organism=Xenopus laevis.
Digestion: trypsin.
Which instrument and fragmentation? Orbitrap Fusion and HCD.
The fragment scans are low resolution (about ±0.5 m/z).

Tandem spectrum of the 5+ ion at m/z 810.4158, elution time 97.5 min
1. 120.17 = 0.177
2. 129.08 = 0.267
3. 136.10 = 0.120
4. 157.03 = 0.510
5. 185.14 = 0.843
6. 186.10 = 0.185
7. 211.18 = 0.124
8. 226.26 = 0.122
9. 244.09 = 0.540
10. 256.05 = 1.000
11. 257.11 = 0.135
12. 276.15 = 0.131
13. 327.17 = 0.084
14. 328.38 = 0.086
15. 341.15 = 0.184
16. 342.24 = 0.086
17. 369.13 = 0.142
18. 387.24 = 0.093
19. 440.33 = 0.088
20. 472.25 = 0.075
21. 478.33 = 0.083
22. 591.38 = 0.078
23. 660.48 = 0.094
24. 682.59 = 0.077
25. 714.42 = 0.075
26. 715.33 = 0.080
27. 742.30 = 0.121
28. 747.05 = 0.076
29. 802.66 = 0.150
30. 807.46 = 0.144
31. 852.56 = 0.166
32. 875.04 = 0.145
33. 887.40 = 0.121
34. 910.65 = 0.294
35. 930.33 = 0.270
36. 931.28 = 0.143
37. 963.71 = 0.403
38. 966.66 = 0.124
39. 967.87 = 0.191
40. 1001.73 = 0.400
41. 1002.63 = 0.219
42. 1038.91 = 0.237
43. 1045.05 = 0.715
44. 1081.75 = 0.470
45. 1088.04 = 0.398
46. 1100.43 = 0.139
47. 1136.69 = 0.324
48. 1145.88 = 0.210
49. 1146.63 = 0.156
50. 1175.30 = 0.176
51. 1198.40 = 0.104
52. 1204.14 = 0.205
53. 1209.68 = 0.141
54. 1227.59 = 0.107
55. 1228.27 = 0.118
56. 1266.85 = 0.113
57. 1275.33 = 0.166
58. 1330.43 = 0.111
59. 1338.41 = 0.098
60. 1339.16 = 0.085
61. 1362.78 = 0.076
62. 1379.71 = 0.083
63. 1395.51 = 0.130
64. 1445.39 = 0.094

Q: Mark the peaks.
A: 120.17 is imm F, 129.08 is y1-H2O, 157.03 is a2, 185.14 is b2, 244.09 is y2, 256.05 is b3, 341.15 is a4, 369.13 is b4, 440.33 is b5, 715.33 is y6, 852.56 is y7, 875.04 is y14²⁺, 910.65 is y15²⁺, 930.33 is y23³⁺, 1001.73 is y25³⁺, 1136.69 is y28³⁺ or y19-H2O²⁺, 1145.88 is y19²⁺, 1209.68 is y20²⁺, 1227.59 is y31³⁺, 1338.41 is y22²⁺, 1362.78 is y11

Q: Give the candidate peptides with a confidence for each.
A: LAALASDFQEDVLQEKVEEIAEQEHFLLHQETLPK
Estimated confidence: 99%
Other possibilities: n/a

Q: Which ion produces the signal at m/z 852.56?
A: m/z 852.56: y7, the last 7 residues (HQETLPK), charge 1+.

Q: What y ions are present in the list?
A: y2, y6, y7, y11, y14, y15, y19, y20, y22, y23, y25 and y31.

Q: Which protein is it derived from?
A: Nuclear pore complex protein Nup133 (XELAEV_18018579mg, A0A974DD84), residues 960 to 994.

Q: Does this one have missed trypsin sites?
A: 1 skipped, after K16.